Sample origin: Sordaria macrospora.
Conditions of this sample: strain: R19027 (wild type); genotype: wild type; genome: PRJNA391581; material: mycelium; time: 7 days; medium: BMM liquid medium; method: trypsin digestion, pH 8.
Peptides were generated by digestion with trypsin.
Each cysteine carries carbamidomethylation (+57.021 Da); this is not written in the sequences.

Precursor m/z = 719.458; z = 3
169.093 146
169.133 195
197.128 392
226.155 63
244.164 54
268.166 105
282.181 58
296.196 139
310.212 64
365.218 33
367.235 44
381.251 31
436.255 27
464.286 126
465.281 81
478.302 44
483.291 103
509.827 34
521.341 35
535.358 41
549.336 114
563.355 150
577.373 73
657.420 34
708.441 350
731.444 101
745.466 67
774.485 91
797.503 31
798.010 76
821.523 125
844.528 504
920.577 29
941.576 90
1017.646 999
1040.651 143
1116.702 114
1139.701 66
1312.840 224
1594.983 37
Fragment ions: 1017.646 y10, 844.528 b9, 197.128 b2, 708.441 y7, 1312.840 y13, 169.133 a2, 563.355 b6, 1040.651 b11, 296.196 b3, 464.286 b5, 821.523 y8, 549.336 int. PAVPAL, 1116.702 y11, 268.166 int. VPA, 483.291 y5, 731.444 b8, 941.576 b10, 465.281 int. PKPAA, 577.373 int. PALPVV, 310.212 int. LPV, 226.155 y2-18, 282.181 int. PAL, 244.164 y2, 367.235 int. VPAV, 478.302 int. PALPV, 535.358 a6, 365.218 int. PVPA, 381.251 int. VPAL, 797.503 y16(2+), 436.255 int. PAVPA
Sequence: VPVPAVPALPVVPVLPKPAAPK - 0.95
Molecular formula: C106H178N24O23; Matched intensity: 88%; Backbone bonds with an ion: 13 of 21; Protein match: ubiquitinyl hydrolase 1 (SMACR_12609, A0A8S8ZXM1); Species: Sordaria macrospora; Observed mass: 2155.352 Da; Residues whose order the peaks leave open: V1-P2, P4-A5, P7-A8, P13-V14, P16-K17, P18-A20, P21-K22